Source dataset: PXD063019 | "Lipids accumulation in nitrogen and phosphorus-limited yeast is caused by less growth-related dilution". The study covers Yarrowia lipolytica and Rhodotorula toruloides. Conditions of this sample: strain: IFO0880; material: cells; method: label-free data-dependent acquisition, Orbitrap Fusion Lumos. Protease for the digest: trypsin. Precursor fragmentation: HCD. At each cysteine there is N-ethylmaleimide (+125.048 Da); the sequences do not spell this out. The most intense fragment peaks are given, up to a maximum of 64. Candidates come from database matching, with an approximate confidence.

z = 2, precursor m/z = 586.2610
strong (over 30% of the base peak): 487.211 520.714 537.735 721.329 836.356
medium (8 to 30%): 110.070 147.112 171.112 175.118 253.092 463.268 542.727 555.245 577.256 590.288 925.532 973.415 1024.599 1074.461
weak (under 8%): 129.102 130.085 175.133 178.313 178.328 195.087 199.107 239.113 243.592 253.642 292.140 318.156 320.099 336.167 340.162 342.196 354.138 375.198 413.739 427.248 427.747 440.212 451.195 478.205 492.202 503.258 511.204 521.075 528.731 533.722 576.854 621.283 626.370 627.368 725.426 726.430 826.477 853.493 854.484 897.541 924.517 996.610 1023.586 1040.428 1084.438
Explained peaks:
175.118: y1 +R
375.198: y3 +AE
503.258: y4 +Q
590.288: y5 +S
721.329: y6 +M
836.356: y7 +D
973.415: y8 +H
487.211: y8++
1074.461: y9 +T
537.735: y9++
199.107: b2 +PT
336.167: b3 +H
451.195: b4 +D
478.205: y8-H2O++
528.731: y9-H2O++
318.156: b3-H2O
171.112: a2
577.256: precursor-H2O++
239.113: internal-TH
253.092: internal-HD
354.138: internal-THD
110.070: H immonium
Potential peptides:
#1 PTHDMSQAER (prob. 99%)
Modified residues: none; Monoisotopic mass: 1170.5088 Da; Share of listed intensity explained: 64%; Cleavages seen: 8 of 9; Specificity: one end was not made by the enzyme